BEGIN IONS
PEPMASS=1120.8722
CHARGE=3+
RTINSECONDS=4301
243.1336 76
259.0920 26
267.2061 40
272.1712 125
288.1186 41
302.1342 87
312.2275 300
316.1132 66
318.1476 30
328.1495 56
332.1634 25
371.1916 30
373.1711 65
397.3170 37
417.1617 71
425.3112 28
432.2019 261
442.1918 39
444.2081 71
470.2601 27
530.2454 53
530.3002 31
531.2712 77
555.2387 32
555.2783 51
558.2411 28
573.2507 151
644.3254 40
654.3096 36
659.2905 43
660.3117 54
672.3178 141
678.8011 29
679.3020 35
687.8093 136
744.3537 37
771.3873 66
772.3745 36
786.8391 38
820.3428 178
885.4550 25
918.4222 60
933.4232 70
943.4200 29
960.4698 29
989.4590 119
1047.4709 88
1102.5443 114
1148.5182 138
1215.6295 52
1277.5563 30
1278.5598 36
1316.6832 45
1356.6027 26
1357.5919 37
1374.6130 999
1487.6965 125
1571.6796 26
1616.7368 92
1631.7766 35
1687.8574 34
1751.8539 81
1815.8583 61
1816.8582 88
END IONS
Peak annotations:
1374.61 → y11
432.20 → y3
820.34 → y6
573.25 → b6
672.32 → b7
1148.52 → y9
687.81 → y11(2+)
272.17 → y2
1487.70 → y12
989.46 → b10
1102.54 → b11
1616.74 → y13
1047.47 → y8
302.13 → b3
531.27 → y4
243.13 → int EI
444.21 → b5
417.16 → int TGEE
933.42 → y7
771.39 → b8
316.11 → int GEE
373.17 → b4
918.42 → b9
328.15 → int PET
660.31 → y5
1215.63 → b12
555.28 → int PETNL
1316.68 → b13
288.12 → int TGE
644.33 → a7
442.19 → int PETN
1357.59 → y11-NH3
744.35 → y12(2+)
654.31 → b7-H2O
1278.56 → y10+i
1631.78 → b16
679.30 → y11-NH3(2+)
555.24 → b6-H2O
371.19 → int VAAE
1277.56 → y10
318.15 → int VM(ox)A
678.80 → y11-H2O(2+)
259.09 → int EE
1356.60 → y11-H2O
332.16 → int M(ox)AL
Proposed sequence: SDVAAEVVM(ox)ALLTGEEIELPETNLC(cam)EVC(cam)PR
Estimated probability: 0.99
Formula: C141H234N36O52S3 | Precursor mass error: +0.4 ppm | Bond coverage: 24 of 29 | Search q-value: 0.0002 | Protein match: F420-nonreducing hydrogenase (DNK57_05505, A0A842YL44) | Protein's organism: Methanothermobacter thermautotrophicus | Observed mass: 3359.595 Da

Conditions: Recorded for this sample: organism: SEM1b microbial consortium (Ruminiclostridium thermocellum, Coprothermobacter proteolyticus, Methanothermobacter thermautotrophicus and others); material: cells from culture; medium: spruce cellulose medium; time: 18 h. The sample was digested using trypsin. Fragmentation: HCD; instrument: Q Exactive.